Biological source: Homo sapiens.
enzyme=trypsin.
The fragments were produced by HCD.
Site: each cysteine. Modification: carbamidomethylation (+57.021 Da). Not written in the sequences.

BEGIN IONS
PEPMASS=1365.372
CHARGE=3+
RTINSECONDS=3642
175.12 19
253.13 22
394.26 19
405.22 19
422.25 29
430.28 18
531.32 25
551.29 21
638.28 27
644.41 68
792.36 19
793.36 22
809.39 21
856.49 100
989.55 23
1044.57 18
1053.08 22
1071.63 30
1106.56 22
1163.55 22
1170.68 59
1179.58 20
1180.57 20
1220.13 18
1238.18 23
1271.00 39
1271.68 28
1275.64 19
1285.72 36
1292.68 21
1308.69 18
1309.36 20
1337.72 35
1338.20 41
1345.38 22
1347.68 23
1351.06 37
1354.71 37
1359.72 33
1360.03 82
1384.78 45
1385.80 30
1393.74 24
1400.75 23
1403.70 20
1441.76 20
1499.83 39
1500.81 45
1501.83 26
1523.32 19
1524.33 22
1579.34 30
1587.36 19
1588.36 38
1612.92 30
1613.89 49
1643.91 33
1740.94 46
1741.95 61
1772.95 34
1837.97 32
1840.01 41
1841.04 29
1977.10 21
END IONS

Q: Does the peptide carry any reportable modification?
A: Yes, report carbamylation on the N-terminus.

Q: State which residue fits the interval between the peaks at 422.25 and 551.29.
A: It works out to 129.04, which fits glutamate (E) (residue mass 129.04).

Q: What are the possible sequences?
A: [+43.0058]-KLHEEEIQELQAQIQEQHVQIDVDVSKPDLTAALR (very high)

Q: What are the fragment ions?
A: 175.12 = y1 | 394.26 = a3 | 405.22 = b3-NH3 | 422.25 = b3 | 430.28 = y4 | 531.32 = y5 | 551.29 = b4 | 644.41 = y6 | 792.36 = b6-NH3 | 809.39 = b6 | 856.49 = y8 | 1044.57 = y19-NH3 2+ | 1053.08 = y19 2+ | 1071.63 = y10 | 1170.68 = y11 | 1179.58 = b9 | 1238.18 = y22 2+ | 1275.64 = b10-NH3 | 1285.72 = y12 | 1337.72 = y24 2+ | 1359.72 = parent-NH3 3+ | 1384.78 = y13 | 1403.70 = b11-NH3 | 1499.83 = y14 | 1612.92 = y15 | 1740.94 = y16 | 1741.95 = y16 isotope | 1840.01 = y17 | 1977.10 = y18

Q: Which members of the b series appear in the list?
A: b3, b4, b6 and b9.